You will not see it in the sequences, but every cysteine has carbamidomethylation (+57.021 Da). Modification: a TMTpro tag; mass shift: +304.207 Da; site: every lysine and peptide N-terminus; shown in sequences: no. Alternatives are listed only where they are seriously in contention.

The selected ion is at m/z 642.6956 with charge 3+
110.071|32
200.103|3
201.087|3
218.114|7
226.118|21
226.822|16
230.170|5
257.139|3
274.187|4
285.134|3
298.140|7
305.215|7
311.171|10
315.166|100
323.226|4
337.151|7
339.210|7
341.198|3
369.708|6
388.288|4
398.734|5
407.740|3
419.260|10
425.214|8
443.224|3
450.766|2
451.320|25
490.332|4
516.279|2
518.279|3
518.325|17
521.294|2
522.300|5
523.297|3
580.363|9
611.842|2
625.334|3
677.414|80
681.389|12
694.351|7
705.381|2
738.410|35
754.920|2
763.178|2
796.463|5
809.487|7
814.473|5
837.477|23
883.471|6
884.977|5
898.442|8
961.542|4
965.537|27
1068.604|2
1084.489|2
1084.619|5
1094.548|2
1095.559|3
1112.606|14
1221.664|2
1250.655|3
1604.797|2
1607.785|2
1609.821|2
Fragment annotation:
451.320  y(1)
580.363  y(2)
677.414  y(3)
339.210  y(3)^2+
814.473  y(4)
407.740  y(4)^2+
961.542  y(5)
419.260  b(1)
518.325  b(2)
681.389  b(3)
738.410  b(4)
837.477  b(5)
965.537  b(6)
1112.606  b(7)
625.334  b(8)^2+
796.463  y(4)-H2O
398.734  y(4)-H2O^2+
490.332  a(2)
809.487  a(5)
257.139  internal FH-CO
285.134  internal FH
110.071  imm H
305.215  whole tag
Possible peptides:
#1 NVYGVQFHPEK	0.99
Modified residues: only the fixed ones | Formula: C77[13C]14H138N18[15N]4O23 | Calculated mass: 1925.0656 Da | Error: -0.3 ppm | Share of listed intensity explained: 54% | Protein: Imidazole glycerol phosphate synthase subunit HisH (hisH, P60597) | Species: Bdellovibrio bacteriovorus | Observed mass: 1925.065 Da

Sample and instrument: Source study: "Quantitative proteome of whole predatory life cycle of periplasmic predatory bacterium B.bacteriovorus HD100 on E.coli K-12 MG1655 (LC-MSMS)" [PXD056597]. The sample was sourced from Bdellovibrio bacteriovorus HD100. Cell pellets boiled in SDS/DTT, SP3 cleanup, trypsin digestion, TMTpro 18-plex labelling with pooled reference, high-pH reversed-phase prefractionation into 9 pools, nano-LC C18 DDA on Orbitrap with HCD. Sample conditions: strain: HD100 and K-12 MG1655; material: cell pellet; genotype: wild type; medium: Ca/HEPES buffer. Cleaved with trypsin. MS used: Orbitrap Fusion Lumos.